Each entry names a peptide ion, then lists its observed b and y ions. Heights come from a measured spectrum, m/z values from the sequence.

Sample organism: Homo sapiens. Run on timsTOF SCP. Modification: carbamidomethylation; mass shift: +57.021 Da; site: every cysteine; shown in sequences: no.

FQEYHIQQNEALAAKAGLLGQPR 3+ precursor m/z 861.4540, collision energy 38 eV
276.134[100] "b(2)" | 405.177[79] "b(3)" | 457.252[29] "y(4)" | 505.809[76] "y(10)^2" | 570.336[9] "y(5)" | 594.775[47] "b(9)^2" | 633.388[55] "y(13)^2" | 659.297[53] "b(10)^2"
705.299[31] "b(5)" | 740.441[65] "y(7)" | 751.357[41] "b(12)^2" | 811.478[45] "y(8)" | 882.989[55] "y(17)^2" | 939.573[31] "y(9)"

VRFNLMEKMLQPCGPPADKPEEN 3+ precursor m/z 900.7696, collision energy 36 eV
488.199[37] "y(4)" | 498.735[55] "y(9)^2" | 517.288[18] "b(4)" | 575.299[100] "b(9)^2" | 616.294[38] "y(5)" | 630.372[38] "b(5)" | 631.841[38] "b(10)^2" | 655.788[54] "y(12)^2"
695.870[58] "b(11)^2" | 719.817[26] "y(13)^2" | 731.321[37] "y(6)" | 744.397[20] "b(12)^2" | 761.413[36] "b(6)" | 890.455[44] "b(7)" | 899.411[18] "y(8)" | 901.449[68] "b(15)^2"
970.448[29] "y(17)^2" | 985.494[25] "b(17)^2" | 996.463[29] "y(9)" | 1018.550[24] "b(8)" | 1043.008[23] "b(18)^2" | 1053.485[22] "y(10)" | 1262.675[18] "b(10)" | 1390.733[12] "b(11)"

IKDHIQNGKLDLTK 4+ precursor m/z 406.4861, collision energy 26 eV
242.186[24] "b(2)" | 248.160[100] "y(2)" | 357.213[18] "b(3)" | 359.229[31] "y(6)^2" | 425.233[18] "b(7)^2" | 476.271[54] "y(4)" | 494.272[27] "b(4)" | 508.790[21] "y(9)^2"
517.791[29] "b(9)^2" | 574.333[29] "b(10)^2" | 589.356[11] "y(5)" | 607.356[18] "b(5)" | 633.862[32] "y(11)^2" | 717.451[8] "y(6)" | 735.415[19] "b(6)" | 774.472[11] "y(7)"
1016.573[4] "y(9)"

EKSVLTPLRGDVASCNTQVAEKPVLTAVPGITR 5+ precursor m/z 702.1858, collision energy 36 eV
258.145[42] "b(2)" | 272.166[36] "y(5)^2" | 276.167[26] "y(2)" | 279.168[29] "b(5)^2" | 321.700[48] "y(6)^2" | 345.177[12] "b(3)" | 389.251[32] "y(3)" | 444.245[29] "b(4)"
446.272[54] "y(4)" | 512.811[20] "b(9)^2" | 543.325[100] "y(5)" | 557.329[24] "b(5)" | 598.835[29] "b(11)^2" | 642.393[36] "y(6)" | 648.370[26] "b(12)^2" | 658.377[5] "b(6)"
683.888[26] "b(13)^2" | 713.430[50] "y(7)" | 726.433[15] "y(14)^2" | 727.404[26] "b(14)^2" | 775.967[21] "y(15)^2" | 814.478[18] "y(8)" | 839.996[23] "y(16)^2" | 864.441[40] "b(16)^2"
890.520[14] "y(17)^2" | 914.965[14] "b(17)^2" | 927.562[9] "y(9)" | 947.541[18] "y(18)^2" | 1026.631[5] "y(10)" | 1123.683[14] "y(11)" | 1295.732[12] "b(12)"

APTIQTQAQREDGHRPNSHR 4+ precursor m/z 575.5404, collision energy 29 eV
270.145[61] "b(3)" | 383.229[100] "b(4)" | 480.747[46] "y(8)^2" | 602.782[54] "y(10)^2" | 610.306[41] "y(5)" | 766.407[39] "y(6)"

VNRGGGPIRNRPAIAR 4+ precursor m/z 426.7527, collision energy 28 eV
359.240[27] "y(3)" | 399.241[58] "y(7)^2" | 427.241[21] "b(4)" | 430.277[100] "y(4)" | 484.263[41] "b(5)" | 511.286[36] "b(10)^2" | 527.330[33] "y(5)" | 541.284[35] "b(6)"
582.360[31] "y(10)^2" | 639.381[46] "y(12)^2" | 667.892[41] "y(13)^2"

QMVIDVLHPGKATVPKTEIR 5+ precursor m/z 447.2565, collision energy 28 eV
288.203[82] "y(2)" | 323.698[58] "y(5)^2" | 359.175[6] "b(3)" | 372.224[52] "y(6)^2" | 417.246[69] "y(3)" | 518.293[84] "y(4)" | 587.286[42] "b(5)" | 600.359[69] "y(11)^2"
646.388[38] "y(5)" | 648.885[52] "y(12)^2" | 743.441[100] "y(6)" | 943.557[28] "y(8)"

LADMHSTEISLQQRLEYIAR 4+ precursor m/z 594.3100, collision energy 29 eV
246.156[31] "y(2)" | 300.155[40] "b(3)" | 359.240[23] "y(3)" | 431.196[11] "b(4)" | 443.192[61] "b(8)^2" | 460.769[39] "y(7)^2" | 522.303[31] "y(4)" | 524.799[46] "y(8)^2"
543.250[25] "b(10)^2" | 568.255[35] "b(5)" | 588.828[100] "y(9)^2" | 645.370[30] "y(10)^2" | 651.346[40] "y(5)" | 655.287[12] "b(6)" | 688.886[34] "y(11)^2" | 727.851[48] "b(13)^2"
745.428[44] "y(12)^2" | 756.334[17] "b(7)" | 764.430[31] "y(6)" | 809.949[18] "y(13)^2" | 860.473[33] "y(14)^2" | 885.377[12] "b(8)" | 903.989[31] "y(15)^2" | 998.461[5] "b(9)"